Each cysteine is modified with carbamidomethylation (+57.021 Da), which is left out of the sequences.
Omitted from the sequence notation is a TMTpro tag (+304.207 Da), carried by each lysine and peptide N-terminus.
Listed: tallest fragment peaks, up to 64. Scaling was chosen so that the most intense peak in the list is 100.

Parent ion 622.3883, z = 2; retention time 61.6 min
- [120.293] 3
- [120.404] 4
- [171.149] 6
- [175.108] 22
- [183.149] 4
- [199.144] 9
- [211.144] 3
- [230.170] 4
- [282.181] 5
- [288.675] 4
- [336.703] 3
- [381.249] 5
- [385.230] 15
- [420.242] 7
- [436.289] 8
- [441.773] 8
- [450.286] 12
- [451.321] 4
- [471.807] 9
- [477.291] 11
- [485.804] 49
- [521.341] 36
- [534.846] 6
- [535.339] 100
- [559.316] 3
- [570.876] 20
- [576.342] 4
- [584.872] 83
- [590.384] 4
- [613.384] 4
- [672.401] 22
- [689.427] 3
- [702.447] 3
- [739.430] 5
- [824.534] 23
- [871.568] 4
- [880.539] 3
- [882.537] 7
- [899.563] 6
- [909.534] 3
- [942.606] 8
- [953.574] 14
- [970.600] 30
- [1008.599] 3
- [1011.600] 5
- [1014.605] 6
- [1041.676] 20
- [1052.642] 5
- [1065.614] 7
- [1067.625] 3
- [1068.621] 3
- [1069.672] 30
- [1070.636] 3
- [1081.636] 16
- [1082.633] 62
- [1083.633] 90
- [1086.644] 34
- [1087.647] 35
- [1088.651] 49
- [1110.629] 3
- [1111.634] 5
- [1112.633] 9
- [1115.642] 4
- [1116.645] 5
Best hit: DRLPLAVVG 0.99
Formula: C50[13C]7H99N13[15N]2O15
Calculated mass: 1242.7621 Da
Precursor error: -0.0 ppm
Backbone bonds with an ion: 7 of 8
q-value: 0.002
From protein: Septin-7 (Septin7, O55131)
Protein positions: 241-249
Taxon: Mus musculus
Observed mass: 1242.762 Da
Stretches of unproven order: P4-L5
Fragment annotation: y2+ +VG = 175.11 | y8+ = 824.53 | b1+ +D = 420.24 | b2+ +R = 576.34 | b3+ +L = 689.43 | b5+ +PL = 899.56 | b5++ = 450.29 | b6+ +A = 970.60 | b6++ = 485.80 | b7+ +V = 1069.67 | b7++ = 535.34 | b8++ +V = 584.87 | b2-NH3+ = 559.32 | b3-NH3+ = 672.40 | b4-NH3++ = 385.23 | b5-NH3+ = 882.54 | b5-NH3++ = 441.77 | b6-NH3+ = 953.57 | b6-NH3++ = 477.29 | b7-NH3+ = 1052.64 | a5+ = 871.57 | a6+ = 942.61 | a7+ = 1041.68 | p-H2O++ = 613.38 | VV-CO internal = 171.15 | LP-CO internal = 183.15 | VV internal = 199.14 | LP internal = 211.14 | PLA internal = 282.18 | PLAV internal = 381.25

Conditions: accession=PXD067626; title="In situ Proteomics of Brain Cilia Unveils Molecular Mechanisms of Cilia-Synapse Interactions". Taxonomy: Mus musculus. Experimental condition: extract: streptavidin-enriched biotinylated proteins; fraction: fraction 6. Proteolytic enzyme: trypsin. Acquired with HCD fragmentation.